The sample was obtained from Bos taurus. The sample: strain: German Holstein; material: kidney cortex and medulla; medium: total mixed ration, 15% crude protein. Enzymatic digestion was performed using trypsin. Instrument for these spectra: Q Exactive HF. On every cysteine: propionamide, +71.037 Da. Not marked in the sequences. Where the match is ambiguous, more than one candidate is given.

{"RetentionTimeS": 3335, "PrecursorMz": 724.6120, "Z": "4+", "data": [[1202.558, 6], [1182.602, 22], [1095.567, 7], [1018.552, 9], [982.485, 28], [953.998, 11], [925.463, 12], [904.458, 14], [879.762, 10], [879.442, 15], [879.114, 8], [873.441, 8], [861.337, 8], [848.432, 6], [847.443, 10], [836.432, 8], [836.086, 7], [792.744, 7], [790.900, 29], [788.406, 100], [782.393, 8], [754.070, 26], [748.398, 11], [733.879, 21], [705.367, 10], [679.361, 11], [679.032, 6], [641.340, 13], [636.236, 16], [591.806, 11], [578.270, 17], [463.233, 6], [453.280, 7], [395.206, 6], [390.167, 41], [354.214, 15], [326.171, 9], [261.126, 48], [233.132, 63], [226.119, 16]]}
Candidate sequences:
  M[Oxidation]LEMDPQKVNINGGAVSLGHPIGMSGAR [99%]
Modified residues: oxidation on M1
Molecular formula: C121H203N37O39S3
Theoretical neutral mass: 2894.4201 Da
Error: -0.4 ppm
Matched intensity: 90%
Precursor neutral mass: 2894.419 Da
Residues the ladder does not order: M1-L2, M4-D5, P6-Q7, G14-A15, P21-I22, G23-M24, S25-R28
Identified fragments:
226.119	internal PQ
233.132	a2
261.126	b2
326.171	b3-CH4SO
354.214	internal PQK
390.167	b3
395.206	internal SLGH
453.280	internal PQKV
463.233	y9 2+
578.270	y6
591.806	y12 2+
636.236	b5
641.340	y13 2+
679.032	y21 3+
679.361	y21 3+ isotope
705.367	y15 2+
733.879	y16 2+
754.070	y23 3+
782.393	y17-NH3 2+
788.406	y8
790.900	y17 2+
836.086	b24 3+
847.443	y18 2+
879.114	y26 3+
879.442	y26 3+ isotope
904.458	y19 2+
925.463	y9
953.998	y20 2+
982.485	y10
1095.567	y11
1182.602	y12
1202.558	b10